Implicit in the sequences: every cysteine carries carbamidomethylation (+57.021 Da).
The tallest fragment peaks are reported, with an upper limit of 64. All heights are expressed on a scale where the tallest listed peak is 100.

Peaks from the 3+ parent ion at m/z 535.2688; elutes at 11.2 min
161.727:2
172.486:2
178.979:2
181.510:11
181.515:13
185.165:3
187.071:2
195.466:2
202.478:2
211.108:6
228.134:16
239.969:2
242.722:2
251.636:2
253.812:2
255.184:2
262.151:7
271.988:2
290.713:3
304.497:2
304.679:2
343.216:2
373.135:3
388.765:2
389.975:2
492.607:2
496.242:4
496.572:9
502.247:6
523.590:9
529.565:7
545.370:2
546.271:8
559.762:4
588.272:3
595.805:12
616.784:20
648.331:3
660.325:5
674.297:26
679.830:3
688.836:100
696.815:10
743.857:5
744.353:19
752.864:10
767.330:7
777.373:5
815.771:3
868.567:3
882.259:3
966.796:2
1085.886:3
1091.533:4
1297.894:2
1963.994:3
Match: VQGEVGEKEKEESR [99%]
Chemical formula: C65H110N20O27
Theoretical neutral mass: 1602.7849 Da
Matched intensity: 54%
Bonds covered: 8 of 13
Stretches of unproven order: G6-K8, K10-E12, S13-R14
Interpreted peaks:
ion	m/z
y12++	688.84
y13-NH3++	744.35
b2	228.13
y10++	595.81
y13++	752.86
y9++	546.27
y2	262.15
b2-NH3	211.11
y13+++	502.25
y13-H2O++	743.86
y11++	660.33
y6	777.37
y9	1091.53
b5-NH3	496.24
y12-H2O++	679.83
y5	648.33
int. GE	187.07

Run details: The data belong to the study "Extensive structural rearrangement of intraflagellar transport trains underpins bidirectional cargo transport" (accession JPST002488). This sample is of Chlamydomonas reinhardtii origin. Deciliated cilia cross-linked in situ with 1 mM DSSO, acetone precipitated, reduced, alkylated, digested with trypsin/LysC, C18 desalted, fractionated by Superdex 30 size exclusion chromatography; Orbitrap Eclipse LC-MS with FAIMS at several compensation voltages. Sample conditions: strain: CC-4422 (dhc1b-3, mt+); genotype: dhc1b-3 temperature-sensitive dynein-2 heavy chain mutant; material: cilia; treatment: 34 °C for 10 hours, in situ DSSO cross-linking; medium: Tris-acetate-phosphate (TAP); extract: DSSO cross-linked peptides, size exclusion chromatography fraction; fraction: SEC B12. The protease here was trypsin. Which instrument? Orbitrap Eclipse.